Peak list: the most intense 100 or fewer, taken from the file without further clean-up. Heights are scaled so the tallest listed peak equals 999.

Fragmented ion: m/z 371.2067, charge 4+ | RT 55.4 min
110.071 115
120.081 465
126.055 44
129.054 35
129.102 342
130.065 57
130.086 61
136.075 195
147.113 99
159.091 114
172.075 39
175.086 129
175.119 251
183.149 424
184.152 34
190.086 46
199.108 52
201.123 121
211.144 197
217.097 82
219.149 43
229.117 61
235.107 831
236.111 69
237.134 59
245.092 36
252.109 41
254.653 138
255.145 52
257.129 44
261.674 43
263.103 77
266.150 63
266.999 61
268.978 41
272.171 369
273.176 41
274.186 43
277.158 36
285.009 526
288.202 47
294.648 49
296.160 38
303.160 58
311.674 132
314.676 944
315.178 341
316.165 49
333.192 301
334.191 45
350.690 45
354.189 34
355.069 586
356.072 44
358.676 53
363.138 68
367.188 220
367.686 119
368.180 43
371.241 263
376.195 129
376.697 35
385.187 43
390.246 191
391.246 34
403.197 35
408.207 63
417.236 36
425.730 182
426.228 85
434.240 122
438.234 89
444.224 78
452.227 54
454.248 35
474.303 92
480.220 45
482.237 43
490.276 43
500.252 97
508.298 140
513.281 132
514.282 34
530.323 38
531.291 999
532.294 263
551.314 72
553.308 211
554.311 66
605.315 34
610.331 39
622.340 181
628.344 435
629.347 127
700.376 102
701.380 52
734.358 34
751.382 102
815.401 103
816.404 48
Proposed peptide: QTKPLVDFYSKR, 99%
Chemical formula: C68H108N18O19 | Calculated monoisotopic mass: 1480.8038 Da | Protein: Adenylate kinase (DPMN_022673, A0A9D4SAZ2) | Protein positions: 189-200 | Measured neutral mass: 1480.798 Da | Residues whose order the peaks leave open: Q1-V6, S10-K11
Peak annotations:
120.081,imm(F)
136.075,imm(Y)
175.119,y1
277.158,y4^2
350.690,y5^2
390.246,y3
391.246,y3+i
408.207,y6^2
438.234,b4-17
551.314,b5-17
553.308,y4
554.311,y4+i
700.376,y5
701.380,y5+i
815.401,y6
816.404,y6+i

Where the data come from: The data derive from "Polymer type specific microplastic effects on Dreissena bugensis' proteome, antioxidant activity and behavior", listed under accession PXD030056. Species: Dreissena rostriformis bugensis. Sample details: material: digestive gland. The digest was prepared with trypsin. The mass spectrometer was Q Exactive HF-X.